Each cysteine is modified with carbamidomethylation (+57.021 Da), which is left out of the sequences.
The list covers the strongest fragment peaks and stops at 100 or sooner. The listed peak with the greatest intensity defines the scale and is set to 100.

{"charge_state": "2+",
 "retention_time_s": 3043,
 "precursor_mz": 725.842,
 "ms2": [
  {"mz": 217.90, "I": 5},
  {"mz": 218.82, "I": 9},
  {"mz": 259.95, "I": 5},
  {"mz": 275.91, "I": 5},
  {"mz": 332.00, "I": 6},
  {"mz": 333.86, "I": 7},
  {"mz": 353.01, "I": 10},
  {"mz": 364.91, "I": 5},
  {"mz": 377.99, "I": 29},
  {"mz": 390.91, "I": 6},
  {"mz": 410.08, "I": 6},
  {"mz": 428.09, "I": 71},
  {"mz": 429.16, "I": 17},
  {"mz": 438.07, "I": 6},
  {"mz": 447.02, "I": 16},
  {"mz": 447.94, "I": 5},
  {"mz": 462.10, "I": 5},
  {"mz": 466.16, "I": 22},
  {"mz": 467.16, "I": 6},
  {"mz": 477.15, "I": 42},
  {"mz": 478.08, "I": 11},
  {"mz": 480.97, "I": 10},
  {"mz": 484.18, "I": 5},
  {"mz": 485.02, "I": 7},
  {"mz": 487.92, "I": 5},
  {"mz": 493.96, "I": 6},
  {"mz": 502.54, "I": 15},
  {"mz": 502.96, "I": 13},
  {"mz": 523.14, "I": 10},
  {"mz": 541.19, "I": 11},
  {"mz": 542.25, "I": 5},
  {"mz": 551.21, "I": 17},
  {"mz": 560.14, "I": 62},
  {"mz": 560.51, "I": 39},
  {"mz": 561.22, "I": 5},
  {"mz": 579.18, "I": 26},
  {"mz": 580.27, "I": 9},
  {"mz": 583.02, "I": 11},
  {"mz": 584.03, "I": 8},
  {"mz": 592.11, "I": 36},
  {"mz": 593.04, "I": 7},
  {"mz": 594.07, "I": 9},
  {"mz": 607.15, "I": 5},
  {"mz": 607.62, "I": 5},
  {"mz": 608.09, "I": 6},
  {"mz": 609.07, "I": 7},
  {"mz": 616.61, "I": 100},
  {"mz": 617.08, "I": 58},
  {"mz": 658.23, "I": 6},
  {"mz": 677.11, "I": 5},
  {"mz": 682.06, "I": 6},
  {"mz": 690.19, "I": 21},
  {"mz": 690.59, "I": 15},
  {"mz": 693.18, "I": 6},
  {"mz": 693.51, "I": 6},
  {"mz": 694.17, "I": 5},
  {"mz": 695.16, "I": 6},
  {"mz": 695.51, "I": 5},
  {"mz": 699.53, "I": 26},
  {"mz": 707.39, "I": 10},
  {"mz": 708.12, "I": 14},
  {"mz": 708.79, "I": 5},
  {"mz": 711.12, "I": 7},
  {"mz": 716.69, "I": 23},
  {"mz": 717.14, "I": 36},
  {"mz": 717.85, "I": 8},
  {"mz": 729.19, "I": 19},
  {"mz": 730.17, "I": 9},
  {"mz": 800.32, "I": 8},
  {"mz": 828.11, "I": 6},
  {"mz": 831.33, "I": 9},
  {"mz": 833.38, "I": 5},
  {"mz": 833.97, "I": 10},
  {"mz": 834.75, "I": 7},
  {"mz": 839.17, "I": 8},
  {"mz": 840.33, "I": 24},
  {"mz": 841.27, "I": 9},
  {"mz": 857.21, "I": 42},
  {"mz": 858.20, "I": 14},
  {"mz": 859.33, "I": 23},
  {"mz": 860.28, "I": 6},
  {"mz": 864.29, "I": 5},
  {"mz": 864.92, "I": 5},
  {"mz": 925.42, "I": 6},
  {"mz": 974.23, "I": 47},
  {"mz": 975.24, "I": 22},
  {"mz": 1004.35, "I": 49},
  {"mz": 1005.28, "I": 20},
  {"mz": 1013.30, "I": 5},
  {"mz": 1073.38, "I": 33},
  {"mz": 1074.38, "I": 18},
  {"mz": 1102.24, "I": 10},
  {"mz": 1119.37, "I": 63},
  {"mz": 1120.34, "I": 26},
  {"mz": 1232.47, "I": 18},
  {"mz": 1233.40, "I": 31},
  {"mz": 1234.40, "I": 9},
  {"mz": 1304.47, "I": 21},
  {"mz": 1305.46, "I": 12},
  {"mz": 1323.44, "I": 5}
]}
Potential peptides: {"AFIDFQHDVCAK": "99%"}
PTMs: only the fixed ones
Elemental formula: C65H95N17O19S
Share of listed intensity explained: 56%
Cleavages seen: 11 of 11
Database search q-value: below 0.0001
Order not shown by the fragments: none
Explained peaks:
ion	m/z
y2 +AK	217.90
y3 +C	377.99
y4 +V	477.15
y5 +D	592.11
y6 +H	729.19
y7 +Q	857.21
y8 +F	1004.35
y8^2+	502.54
y9 +D	1119.37
y9^2+	560.14
y10 +I	1232.47
y10^2+	616.61
y11^2+ +F	690.19
b3 +AFI	332.00
b4 +D	447.02
b5 +F	594.07
b7 +QH	859.33
b8 +D	974.23
b9 +V	1073.38
b10 +C	1233.40
b11 +A	1304.47
y6-18	711.12
a7	831.33
p-18^2+	717.14
b4 isotope	447.94
y4 isotope	478.08
y5 isotope	593.04
y6 isotope	730.17
y7 isotope	858.20
b7 isotope	860.28
b8 isotope	975.24
y8 isotope	1005.28
b9 isotope	1074.38
y9 isotope	1120.34
b10 isotope	1234.40
b11 isotope	1305.46

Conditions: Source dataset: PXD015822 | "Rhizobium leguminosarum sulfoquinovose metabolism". Sample origin: Rhizobium cf. leguminosarum. Peptides were generated by digestion with trypsin. Peptides were fragmented with CID and the spectra were recorded on LTQ Orbitrap Elite. Fragment m/z values are accurate only to about 0.5.